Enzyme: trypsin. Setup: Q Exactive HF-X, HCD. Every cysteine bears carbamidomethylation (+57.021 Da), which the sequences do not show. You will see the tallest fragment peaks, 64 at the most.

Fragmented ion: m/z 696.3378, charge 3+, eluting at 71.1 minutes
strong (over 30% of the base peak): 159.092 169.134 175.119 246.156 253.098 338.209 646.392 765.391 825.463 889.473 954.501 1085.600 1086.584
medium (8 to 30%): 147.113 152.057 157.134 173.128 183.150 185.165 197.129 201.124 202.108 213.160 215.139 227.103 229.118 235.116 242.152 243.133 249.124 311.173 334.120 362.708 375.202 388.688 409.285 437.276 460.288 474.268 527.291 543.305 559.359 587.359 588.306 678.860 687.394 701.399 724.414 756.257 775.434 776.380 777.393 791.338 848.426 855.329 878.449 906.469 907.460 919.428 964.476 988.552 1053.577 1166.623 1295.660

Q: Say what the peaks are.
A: 175.119 is y1, 311.173 is int PVN, 460.288 is y4, 543.305 is y10 2+, 559.359 is y5, 646.392 is y6, 775.434 is y7, 791.338 is b7-CH4SO, 855.329 is b7, 889.473 is y8, 988.552 is y9, 1085.600 is y10

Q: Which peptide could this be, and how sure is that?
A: QFEM[Oxidation]M[Oxidation]GVFPVNESVAITR
Confidence: high, 99%

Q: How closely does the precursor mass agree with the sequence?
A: The expected m/z is 696.3361, making the error +2.5 ppm.

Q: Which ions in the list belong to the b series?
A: b7.